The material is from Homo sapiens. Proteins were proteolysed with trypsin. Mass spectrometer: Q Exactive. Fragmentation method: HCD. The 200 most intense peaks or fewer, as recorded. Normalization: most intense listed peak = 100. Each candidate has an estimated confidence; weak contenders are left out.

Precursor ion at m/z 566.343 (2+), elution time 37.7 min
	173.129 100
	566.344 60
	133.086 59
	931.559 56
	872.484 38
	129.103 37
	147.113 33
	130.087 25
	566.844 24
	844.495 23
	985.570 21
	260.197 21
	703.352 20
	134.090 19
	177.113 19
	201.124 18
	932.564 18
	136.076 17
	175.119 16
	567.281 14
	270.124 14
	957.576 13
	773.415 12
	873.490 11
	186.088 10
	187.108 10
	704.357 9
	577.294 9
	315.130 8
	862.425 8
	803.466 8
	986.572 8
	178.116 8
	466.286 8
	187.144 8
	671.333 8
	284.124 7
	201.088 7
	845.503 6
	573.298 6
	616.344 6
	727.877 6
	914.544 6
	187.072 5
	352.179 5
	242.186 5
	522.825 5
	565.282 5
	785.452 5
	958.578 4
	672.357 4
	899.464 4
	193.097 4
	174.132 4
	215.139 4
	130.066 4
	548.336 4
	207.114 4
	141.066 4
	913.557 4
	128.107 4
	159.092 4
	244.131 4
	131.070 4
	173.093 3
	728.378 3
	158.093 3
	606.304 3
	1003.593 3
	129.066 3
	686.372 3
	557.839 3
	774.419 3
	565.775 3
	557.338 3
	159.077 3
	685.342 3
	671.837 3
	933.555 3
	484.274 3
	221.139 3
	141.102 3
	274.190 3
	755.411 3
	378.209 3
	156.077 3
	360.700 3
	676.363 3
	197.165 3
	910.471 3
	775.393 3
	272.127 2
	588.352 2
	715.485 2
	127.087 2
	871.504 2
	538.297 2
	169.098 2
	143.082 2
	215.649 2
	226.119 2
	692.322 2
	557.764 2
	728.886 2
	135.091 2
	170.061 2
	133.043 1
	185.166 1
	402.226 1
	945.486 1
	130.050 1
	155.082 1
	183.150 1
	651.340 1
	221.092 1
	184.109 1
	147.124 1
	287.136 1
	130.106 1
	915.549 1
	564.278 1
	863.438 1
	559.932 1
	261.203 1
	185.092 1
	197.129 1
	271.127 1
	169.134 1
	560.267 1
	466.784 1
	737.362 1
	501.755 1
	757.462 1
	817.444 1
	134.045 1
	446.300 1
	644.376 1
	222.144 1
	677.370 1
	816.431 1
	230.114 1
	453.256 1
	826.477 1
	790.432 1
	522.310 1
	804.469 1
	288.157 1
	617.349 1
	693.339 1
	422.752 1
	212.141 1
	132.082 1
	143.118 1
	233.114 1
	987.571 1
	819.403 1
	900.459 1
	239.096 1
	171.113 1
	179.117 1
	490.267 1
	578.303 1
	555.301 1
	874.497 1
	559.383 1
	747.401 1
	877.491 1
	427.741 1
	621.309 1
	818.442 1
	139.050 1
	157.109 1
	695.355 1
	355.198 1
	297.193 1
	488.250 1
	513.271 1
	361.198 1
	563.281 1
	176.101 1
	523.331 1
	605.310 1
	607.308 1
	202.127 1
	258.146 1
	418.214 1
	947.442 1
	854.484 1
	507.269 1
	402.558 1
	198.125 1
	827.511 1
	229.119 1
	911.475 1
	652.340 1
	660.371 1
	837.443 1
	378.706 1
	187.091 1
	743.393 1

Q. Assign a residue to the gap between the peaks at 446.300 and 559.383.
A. The match is leucine or isoleucine (L/I): gap 113.083, residue mass 113.084.

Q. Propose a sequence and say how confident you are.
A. SISERLSVLK, confident, 99%

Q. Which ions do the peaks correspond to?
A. 129.103: y(1)-H2O, 130.087: y(1)-NH3, 147.113: y(1), 169.098: internal-SV-H2O, 173.129: a(2), 174.132: a(2) iso1, 187.108: internal-SV, 201.124: b(2), 202.127: b(2) iso1, 242.186: y(2)-H2O, 260.197: y(2), 261.203: y(2) iso1, 288.157: b(3), 378.209: b(7)-H2O++, 427.741: b(8)-H2O++, 446.300: y(4), 466.286: y(8)++, 466.784: y(8)++ iso1, 522.825: y(9)++, 523.331: y(9)++ iso1, 557.338: p-H2O++, 557.839: p-H2O++ iso1, 559.383: y(5), 566.344: p++, 566.844: p++ iso1, 573.298: b(5), 715.485: y(6), 755.411: b(7)-H2O, 773.415: b(7), 774.419: b(7) iso1, 844.495: a(8), 845.503: a(8) iso1, 872.484: b(8), 873.490: b(8) iso1, 874.497: b(8) iso2, 931.559: y(8), 932.564: y(8) iso1, 957.576: a(9), 958.578: a(9) iso1, 985.570: b(9), 986.572: b(9) iso1, 987.571: b(9) iso2

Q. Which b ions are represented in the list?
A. b2, b3, b5, b7, b8 and b9.